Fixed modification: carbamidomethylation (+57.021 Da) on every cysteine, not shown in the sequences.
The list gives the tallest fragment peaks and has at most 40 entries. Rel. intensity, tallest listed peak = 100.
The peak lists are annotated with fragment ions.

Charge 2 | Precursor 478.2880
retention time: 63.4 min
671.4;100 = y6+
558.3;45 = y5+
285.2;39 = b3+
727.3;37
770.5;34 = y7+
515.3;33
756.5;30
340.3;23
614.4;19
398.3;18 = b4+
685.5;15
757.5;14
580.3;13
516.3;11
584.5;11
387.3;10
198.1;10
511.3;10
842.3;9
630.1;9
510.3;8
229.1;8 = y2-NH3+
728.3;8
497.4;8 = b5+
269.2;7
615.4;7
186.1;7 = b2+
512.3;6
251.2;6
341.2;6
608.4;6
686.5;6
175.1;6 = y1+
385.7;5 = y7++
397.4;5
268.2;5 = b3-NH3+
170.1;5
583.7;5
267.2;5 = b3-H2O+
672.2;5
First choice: NAVLVNVAR - 99%
Theoretical neutral mass: 954.5611 Da
Mass error: +0.4 ppm
Intensity explained: 45%
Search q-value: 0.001
Protein match: Hxdroxypyruvate reductase (Bd3195, Q6MIG3)
Protein positions: 230-238
Protein's organism: Bdellovibrio bacteriovorus
Order not fixed by the main ion series: N1-A2, N6-A8

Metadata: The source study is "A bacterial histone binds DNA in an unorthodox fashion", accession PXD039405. Conditions of this sample: organism: Bdellovibrio bacteriovorus; material: cells; extract: sucrose gradient top fraction (soluble cytosolic proteins); method: LTQ Orbitrap Velos, CID, 120 min stepped gradient. For digestion, trypsin was used. Method used for fragmentation: CID. Fragment tolerance: 0.5 m/z.